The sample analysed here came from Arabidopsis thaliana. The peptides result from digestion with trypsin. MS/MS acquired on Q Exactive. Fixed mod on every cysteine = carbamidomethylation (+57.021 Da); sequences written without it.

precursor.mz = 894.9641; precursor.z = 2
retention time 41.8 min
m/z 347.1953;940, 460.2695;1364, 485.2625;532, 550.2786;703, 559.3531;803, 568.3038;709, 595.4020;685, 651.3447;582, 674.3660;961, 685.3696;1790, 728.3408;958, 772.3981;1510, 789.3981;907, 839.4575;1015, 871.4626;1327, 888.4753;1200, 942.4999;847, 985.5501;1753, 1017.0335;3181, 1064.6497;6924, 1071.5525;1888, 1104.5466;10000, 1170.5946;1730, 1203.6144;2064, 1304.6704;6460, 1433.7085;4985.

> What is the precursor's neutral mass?
1787.914 Da. Working: subtract the proton mass 1.00728 from the m/z, then multiply by 2.

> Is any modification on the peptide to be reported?
No, there is none to report.

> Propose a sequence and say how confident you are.
* ELIETVSEVDDVLAEK (0.99)

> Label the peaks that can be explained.
347.20 is y3, 460.27 is y4, 559.35 is y5, 674.37 is y6, 789.40 is y7, 888.48 is y8, 1104.55 is y10, 1203.61 is y11, 1304.67 is y12, 1433.71 is y13, 485.26 is b4, 685.37 is b6, 772.40 is b7, 568.30 is b5-18

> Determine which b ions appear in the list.
b4, b6 and b7.

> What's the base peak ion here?
m/z 1104.5466 is labelled y10, which refers to the last 10 residues (SEVDDVLAEK), charge 1+.